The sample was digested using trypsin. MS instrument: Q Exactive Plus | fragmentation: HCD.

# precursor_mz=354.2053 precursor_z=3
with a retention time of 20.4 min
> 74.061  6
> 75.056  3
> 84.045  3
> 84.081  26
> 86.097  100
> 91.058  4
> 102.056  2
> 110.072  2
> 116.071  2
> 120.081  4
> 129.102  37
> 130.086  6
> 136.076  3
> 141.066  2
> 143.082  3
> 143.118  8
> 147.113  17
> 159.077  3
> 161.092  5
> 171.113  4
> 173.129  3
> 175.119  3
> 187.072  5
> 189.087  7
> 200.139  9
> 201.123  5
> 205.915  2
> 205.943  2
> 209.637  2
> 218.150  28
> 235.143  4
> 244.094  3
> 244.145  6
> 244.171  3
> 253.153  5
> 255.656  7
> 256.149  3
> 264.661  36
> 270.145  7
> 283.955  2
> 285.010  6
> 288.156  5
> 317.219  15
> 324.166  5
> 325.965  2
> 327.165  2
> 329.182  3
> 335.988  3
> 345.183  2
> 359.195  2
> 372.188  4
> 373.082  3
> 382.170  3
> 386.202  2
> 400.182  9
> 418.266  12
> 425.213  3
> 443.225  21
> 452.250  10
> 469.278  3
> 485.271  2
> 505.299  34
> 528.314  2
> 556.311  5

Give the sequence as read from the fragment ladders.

A neutral mass of 1059.594 Da follows from the precursor at m/z 354.2053 with charge 3+.

Reading from the C-terminal end, the y series starts at water plus a proton (19.018):
y1 147.113: +128.095 = K
y2 218.150: +71.037 = A
y3 317.219: +99.069 = V
y4 418.266: +101.047 = T
y5 505.299: +87.033 = S
End of the y ladder to MH+: 555.30 = a gap of unknown composition

b ions read from the N-terminal end; the starting point is a proton (1.007):
b2 200.139: +199.132 = maybe A + K; order not shown
b ion 386.202: +186.063 = maybe W, or A + D, or E + G; order not shown
b ion 443.225: +57.023 = G
b ion 556.311: +113.086 = L/I

Putting the steps together: [199.132][186.063]GLSTVAK. This is not a full sequence. Read L as L or I.

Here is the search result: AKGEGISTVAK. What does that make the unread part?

- AK: calculated 199.132, observed 199.132
- GE: calculated 186.064, observed 186.063
The whole peptide comes to 1059.592 Da, against 1059.594 measured.

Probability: 99%
Annotated peaks:
147.11  y1
74.06  y1^2
218.15  y2
317.22  y3
418.27  y4
209.64  y4^2
505.30  y5
253.15  y5^2
200.14  b2
386.20  b4
443.23  b5
556.31  b6
129.10  y1-18
130.09  y1-17
201.12  y2-17
244.15  y5-18^2
120.08  b3-18^2
425.21  b5-18
270.15  b6-17^2
528.31  a6
143.12  int(GI-28)
159.08  int(GE-28)
161.09  int(ST-28)
171.11  int(GI)
187.07  int(GE)
189.09  int(ST)
244.09  int(GEG)
288.16  int(STV)
359.20  int(GIST)
372.19  int(KGEG)
84.05  imm. E-18
84.08  imm. K-17
86.10  imm. L/I
102.06  imm. E